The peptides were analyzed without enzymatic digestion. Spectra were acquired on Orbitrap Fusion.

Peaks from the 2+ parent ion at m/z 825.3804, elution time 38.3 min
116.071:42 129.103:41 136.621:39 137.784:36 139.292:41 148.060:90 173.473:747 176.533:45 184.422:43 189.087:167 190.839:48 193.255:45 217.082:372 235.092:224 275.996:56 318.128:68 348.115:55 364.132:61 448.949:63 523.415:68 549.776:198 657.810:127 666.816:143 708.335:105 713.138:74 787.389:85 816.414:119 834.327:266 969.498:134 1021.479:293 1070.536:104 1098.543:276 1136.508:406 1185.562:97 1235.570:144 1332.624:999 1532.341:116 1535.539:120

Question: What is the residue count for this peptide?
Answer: 15 amino acid residues.

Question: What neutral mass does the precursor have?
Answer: In daltons, 1648.746, from (m/z − 1.00728) × 2.

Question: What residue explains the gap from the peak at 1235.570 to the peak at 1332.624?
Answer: The gap comes to 97.054. The residue that fits is proline (P), residue mass 97.053.

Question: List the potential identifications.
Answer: SETPVDVRVSSEESE - 0.99

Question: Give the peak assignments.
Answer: y1 148.060, a2 189.087, b2 217.082, y2 235.092, b3 318.128, y3 364.132, y12-H2O++ 657.810, y12++ 666.816, b13++ 708.335, y9 1021.479, b10 1070.536, y10 1136.508, y11 1235.570, y12 1332.624

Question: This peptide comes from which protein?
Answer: Amyloid beta precursor like protein 2 (APLP2, Q06481), residues 580 to 594.

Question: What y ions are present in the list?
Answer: y1, y2, y3, y9, y10, y11 and y12.

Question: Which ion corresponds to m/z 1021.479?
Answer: At m/z 1021.479: y9, corresponding to the last 9 residues (VRVSSEESE), charge 1+.